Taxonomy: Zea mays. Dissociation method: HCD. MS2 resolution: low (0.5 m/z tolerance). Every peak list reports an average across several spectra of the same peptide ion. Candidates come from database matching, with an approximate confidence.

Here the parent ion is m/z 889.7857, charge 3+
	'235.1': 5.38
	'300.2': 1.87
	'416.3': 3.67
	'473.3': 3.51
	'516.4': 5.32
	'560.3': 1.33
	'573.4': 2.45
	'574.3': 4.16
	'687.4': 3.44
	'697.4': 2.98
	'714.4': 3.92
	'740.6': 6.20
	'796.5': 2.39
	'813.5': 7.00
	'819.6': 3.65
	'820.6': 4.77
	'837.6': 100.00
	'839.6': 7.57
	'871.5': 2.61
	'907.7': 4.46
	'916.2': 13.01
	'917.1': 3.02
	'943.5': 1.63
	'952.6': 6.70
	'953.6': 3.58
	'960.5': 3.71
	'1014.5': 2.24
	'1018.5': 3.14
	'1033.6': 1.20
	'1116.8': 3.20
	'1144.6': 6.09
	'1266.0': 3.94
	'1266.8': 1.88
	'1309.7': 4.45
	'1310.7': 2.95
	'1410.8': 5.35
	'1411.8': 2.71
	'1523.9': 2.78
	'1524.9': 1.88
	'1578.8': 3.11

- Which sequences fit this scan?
  HNGQNYVFALLTGYHDPPAGVQIR (99%)

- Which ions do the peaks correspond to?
  235.1: b2-NH3, 416.3: y3, 516.4: b9++, 714.4: b6, 740.6: y7, 796.5: b7-NH3, 813.5: b7, 820.6: y8-NH3, 837.6: y8, 916.2: b16++, 952.6: y9, 953.6: y9 13C, 960.5: b8, 1014.5: b9-NH3, 1144.6: b10, 1266.0: y23++, 1309.7: y12, 1310.7: y12 13C, 1410.8: y13, 1411.8: y13 13C, 1523.9: y14, 1524.9: y14 13C, 1578.8: b14

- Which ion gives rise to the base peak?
  The signal at m/z 837.6 corresponds to y8, namely the last 8 residues (PPAGVQIR), charge 1+.

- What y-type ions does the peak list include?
  y3, y7, y8, y9, y12, y13, y14 and y23.

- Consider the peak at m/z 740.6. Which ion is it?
  Peak m/z 740.6 -> y7: the last 7 residues (PAGVQIR), charge 1+.

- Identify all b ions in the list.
  b6, b7, b8, b9, b10, b14 and b16.